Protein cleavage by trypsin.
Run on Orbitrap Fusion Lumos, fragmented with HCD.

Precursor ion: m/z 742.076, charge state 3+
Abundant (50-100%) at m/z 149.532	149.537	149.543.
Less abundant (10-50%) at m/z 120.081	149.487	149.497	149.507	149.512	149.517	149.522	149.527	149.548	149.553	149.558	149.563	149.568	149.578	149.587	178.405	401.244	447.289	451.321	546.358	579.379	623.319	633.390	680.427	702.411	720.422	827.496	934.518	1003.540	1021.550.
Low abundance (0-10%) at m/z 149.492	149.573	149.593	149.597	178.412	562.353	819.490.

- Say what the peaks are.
  y_1	451.321
y_2	579.379
y_3	680.427
y_4	827.496
b_2	447.289
b_3	546.358
b_4	633.390
b_5	720.422
b_6	819.490
b_7	934.518
b_8	1021.550
y_2-17	562.353
b_5-18	702.411
b_8-18	1003.540
Imm-F	120.081

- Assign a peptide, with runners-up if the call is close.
  [+304.2071]-AAVSSVDSFTQFTQK[+304.2071] (confidence 99%)

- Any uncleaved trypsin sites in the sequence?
  None present.